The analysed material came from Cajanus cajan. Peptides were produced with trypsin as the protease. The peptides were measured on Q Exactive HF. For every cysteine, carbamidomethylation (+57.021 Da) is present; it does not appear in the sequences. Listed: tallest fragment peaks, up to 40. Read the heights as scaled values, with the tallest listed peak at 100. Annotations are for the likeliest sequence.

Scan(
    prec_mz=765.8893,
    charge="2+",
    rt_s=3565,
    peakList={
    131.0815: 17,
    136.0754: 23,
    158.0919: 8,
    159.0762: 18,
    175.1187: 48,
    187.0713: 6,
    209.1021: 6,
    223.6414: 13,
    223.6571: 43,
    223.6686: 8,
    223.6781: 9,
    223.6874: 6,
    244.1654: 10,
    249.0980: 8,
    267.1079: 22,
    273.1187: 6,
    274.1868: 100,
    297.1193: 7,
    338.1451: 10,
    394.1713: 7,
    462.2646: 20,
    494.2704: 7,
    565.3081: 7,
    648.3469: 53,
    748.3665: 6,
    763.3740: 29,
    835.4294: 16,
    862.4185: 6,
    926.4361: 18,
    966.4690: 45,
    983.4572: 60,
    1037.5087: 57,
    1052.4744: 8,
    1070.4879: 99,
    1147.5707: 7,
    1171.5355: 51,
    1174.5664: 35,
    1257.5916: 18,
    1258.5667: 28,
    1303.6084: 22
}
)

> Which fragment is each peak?
175.1187,y1
274.1868,y2
835.4294,y7
966.4690,y8
1037.5087,y9
1174.5664,y10
1303.6084,y11
494.2704,b4
565.3081,b5
1257.5916,b11
158.0919,y1-NH3
338.1451,int. EHA

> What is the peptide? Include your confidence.
KVEHAMELFGDVR
Match probability: 99%
Another precursor seems to contribute: SANSTSGYDWSSIR (2+, m/z 765.85): b2 159.0762, b3 273.1187, y4 462.2646, y5 648.3469, y6 763.3740, y7 926.4361, y8 983.4572, y9 1070.4879, y10 1171.5355, y11 1258.5667